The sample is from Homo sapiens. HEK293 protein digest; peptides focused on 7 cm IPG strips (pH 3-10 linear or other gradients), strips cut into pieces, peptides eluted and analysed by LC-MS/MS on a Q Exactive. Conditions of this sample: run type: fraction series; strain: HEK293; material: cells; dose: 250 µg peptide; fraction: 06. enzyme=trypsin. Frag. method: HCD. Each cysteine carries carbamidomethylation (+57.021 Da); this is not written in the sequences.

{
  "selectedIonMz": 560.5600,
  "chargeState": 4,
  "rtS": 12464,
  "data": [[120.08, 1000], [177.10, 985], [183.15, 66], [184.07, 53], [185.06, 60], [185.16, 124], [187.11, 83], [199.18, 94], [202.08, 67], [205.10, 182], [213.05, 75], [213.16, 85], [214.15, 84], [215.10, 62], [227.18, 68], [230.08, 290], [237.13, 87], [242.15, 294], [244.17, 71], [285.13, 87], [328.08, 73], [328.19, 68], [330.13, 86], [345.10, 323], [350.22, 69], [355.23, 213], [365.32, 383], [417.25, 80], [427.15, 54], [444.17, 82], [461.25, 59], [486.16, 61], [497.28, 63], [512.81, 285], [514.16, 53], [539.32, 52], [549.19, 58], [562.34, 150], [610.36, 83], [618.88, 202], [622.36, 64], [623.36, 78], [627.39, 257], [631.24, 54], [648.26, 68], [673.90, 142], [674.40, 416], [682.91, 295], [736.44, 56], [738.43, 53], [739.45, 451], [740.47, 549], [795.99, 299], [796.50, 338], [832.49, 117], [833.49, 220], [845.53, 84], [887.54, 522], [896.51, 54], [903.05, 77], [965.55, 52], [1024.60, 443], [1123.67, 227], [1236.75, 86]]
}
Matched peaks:
- immonium F, 120.08
- a2, 177.10
- int(VL-CO), 185.16
- int(DV-CO), 187.11
- int(LL-CO), 199.18
- int(ND-CO), 202.08
- b2, 205.10
- int(VL), 213.16
- int(LQ-CO), 214.15
- int(DV), 215.10
- int(LL), 227.18
- int(ND), 230.08
- int(VH), 237.13
- int(LQ), 242.15
- y2, 244.17
- int(HF), 285.13
- int(DVL), 328.19
- int(DDV), 330.13
- int(NDD), 345.10
- int(IVH), 350.22
- int(LLQ), 355.23
- int(NDDV), 444.17
- y4-NH3, 497.28
- y8++, 512.81
- b5, 549.19
- y9++, 562.34
- y5-NH3, 610.36
- y10++, 618.88
- y5, 627.39
- b6, 648.26
- y11-NH3++, 674.40
- y11++, 682.91
- y12++, 739.45
- y13++, 795.99
- y13++ 13C, 796.50
- y14++, 845.53
- y7, 887.54
- y15++, 903.05
- y8, 1024.60
- y9, 1123.67
- y10, 1236.75
Top candidate: GFNDDVLLQIVHFLLNRPK selected as M+1
Confidence: 0.55
Lower-ranked matches: GFN(+0.98)DDVLLQIVHFLLNRPK (0.30)
Either deamidation, or the instrument picked a heavier isotope.
Observed mass: 2238.211 Da (M+1 peak)